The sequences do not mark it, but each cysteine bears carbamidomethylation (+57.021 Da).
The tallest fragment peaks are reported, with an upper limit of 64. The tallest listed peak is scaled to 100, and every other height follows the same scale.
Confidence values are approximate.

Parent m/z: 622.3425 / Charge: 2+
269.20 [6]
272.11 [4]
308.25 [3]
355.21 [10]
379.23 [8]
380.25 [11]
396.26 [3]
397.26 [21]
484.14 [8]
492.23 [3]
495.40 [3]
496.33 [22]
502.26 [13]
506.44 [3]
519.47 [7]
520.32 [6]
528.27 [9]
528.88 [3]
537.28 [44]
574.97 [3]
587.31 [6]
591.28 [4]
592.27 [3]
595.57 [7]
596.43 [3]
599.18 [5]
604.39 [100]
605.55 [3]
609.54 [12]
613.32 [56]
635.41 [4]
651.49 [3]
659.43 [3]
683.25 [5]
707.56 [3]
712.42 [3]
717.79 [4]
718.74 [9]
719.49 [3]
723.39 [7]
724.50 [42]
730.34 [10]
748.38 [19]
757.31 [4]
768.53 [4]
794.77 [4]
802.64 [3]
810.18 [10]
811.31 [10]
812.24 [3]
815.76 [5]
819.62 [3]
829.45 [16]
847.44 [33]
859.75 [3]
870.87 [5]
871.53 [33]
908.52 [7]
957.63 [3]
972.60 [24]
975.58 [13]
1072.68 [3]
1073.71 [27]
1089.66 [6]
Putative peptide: GITTFDLVQNK(+8) (confident)
Formula: C49[13C]6H90N12[15N]2O18
Mass error: +0.4 ppm
Protein match: Putative dipeptidase SAV1751 (SAV1751, Q7A2R1)
Protein positions: 184-194
Order not fixed by the main ion series: G1-I2
Assignments: 269.20 [y2] | 355.21 [b4-H2O] | 379.23 [y3-H2O] | 380.25 [y3-NH3] | 397.26 [y3] | 496.33 [y4] | 502.26 [b5-H2O] | 520.32 [b5] | 537.28 [y9(2+)] | 609.54 [y5] | 613.32 [parent-H2O(2+)] | 635.41 [b6] | 724.50 [y6] | 730.34 [b7-H2O] | 748.38 [b7] | 829.45 [b8-H2O] | 847.44 [b8] | 871.53 [y7] | 957.63 [b9-H2O] | 972.60 [y8] | 975.58 [b9] | 1072.68 [b10-NH3] | 1073.71 [y9] | 1089.66 [b10]

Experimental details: Derived from Staphylococcus aureus subsp. aureus str. Newman. Digested with trypsin. Fragmentation mode: CID. Fragment masses are of low resolution, good to about 0.5 m/z.